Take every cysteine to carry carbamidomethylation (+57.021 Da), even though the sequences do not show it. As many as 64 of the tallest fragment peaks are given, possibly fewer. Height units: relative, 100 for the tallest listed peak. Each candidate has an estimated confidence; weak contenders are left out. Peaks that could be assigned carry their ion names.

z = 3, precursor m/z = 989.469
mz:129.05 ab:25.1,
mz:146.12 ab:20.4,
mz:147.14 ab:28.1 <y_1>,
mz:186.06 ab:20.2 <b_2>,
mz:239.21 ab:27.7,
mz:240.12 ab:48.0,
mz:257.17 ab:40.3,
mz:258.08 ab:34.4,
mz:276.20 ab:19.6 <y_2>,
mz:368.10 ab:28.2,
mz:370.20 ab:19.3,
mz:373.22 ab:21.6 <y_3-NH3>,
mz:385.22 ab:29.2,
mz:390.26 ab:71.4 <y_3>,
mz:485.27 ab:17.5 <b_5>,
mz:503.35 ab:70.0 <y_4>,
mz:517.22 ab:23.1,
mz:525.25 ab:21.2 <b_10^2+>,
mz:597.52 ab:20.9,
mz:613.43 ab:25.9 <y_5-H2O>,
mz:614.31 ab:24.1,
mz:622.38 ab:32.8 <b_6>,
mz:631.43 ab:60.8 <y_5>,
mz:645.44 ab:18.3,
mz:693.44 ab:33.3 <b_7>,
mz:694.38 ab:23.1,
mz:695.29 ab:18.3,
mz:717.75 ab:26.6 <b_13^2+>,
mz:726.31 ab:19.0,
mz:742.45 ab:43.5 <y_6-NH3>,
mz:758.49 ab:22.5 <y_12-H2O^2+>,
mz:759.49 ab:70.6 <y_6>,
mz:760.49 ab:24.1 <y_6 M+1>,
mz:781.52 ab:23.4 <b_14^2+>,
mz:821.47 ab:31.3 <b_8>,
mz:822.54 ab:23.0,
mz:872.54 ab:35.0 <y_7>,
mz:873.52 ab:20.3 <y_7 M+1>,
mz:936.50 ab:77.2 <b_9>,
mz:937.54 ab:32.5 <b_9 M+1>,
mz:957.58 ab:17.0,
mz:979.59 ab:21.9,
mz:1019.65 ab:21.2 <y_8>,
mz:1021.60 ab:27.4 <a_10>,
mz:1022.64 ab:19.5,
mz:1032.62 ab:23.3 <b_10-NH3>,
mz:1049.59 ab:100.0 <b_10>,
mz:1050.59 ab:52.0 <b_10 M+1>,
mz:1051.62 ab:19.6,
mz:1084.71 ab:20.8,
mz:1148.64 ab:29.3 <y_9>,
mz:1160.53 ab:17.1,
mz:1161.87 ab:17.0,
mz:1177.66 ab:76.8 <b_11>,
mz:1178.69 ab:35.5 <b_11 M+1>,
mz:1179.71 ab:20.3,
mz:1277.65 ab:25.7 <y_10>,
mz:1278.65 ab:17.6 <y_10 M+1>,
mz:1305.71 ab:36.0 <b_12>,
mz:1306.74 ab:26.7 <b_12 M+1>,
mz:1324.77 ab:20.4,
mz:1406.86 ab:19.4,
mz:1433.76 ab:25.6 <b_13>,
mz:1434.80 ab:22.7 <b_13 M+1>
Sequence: GQEGLHAQDIQQQQQEEM(+15.99)IQQLNEK
Estimated confidence: near certain, 99%
Modified residues: oxidation on M18
Molecular formula: C121H196N38O47S
Bonds covered: 21 of 24
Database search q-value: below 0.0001
Taxon: Toxoplasma gondii
Precursor neutral mass: 2965.385 Da
Order not shown by the fragments: G1-Q2, E3-L5

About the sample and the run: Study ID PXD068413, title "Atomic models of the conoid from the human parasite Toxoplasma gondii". Taxon: Toxoplasma gondii. The peptides come from proteins digested with trypsin. Instrument for these spectra: Orbitrap Eclipse. Fragment m/z values are accurate only to about 0.5.